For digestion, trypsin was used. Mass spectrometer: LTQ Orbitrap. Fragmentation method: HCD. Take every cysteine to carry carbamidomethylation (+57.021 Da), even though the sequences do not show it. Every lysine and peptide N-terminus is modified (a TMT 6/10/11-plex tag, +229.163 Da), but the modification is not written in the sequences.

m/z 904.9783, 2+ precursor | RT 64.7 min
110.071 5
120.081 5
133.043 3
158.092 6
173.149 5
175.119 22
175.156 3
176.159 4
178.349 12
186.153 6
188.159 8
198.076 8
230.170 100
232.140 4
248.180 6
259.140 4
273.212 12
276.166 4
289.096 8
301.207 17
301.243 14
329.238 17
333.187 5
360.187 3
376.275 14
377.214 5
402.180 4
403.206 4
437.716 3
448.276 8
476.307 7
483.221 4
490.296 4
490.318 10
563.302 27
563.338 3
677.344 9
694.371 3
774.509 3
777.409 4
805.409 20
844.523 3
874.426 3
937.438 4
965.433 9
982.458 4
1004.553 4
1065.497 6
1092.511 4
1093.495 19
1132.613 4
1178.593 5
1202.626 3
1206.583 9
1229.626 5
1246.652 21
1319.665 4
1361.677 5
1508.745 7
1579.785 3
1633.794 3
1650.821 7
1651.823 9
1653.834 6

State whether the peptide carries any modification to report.
No, there is none to report.

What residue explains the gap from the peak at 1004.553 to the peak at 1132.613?
Gap of 128.060 observed, consistent with residue mass 128.059 for glutamine (Q).

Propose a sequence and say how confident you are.
AFDNQCQILLTTR (99%)

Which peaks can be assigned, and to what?
y1	175.119
y2	276.166
y3	377.214
y4	490.296
y7	844.523
y8	1004.553
y9	1132.613
y10	1246.652
y11	1361.677
y12	1508.745
b1	301.207
b2	448.276
b3	563.302
b4	677.344
b5	805.409
b6	965.433
b7	1093.495
b8	1206.583
b9	1319.665
y1-NH3	158.092
y2-NH3	259.140
y3-NH3	360.187
y10-NH3	1229.626
a1	273.212
a5	777.409
a6	937.438
a7	1065.497
QC internal	289.096
CQI internal	402.180
imm(F)	120.081
imm(C(cam))	133.043
tag ion	230.170

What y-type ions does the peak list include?
y1, y2, y3, y4, y7, y8, y9, y10, y11 and y12.

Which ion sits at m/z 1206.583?
m/z 1206.583 corresponds to b8, i.e. the first 8 residues (AFDNQCQI), charge 1+.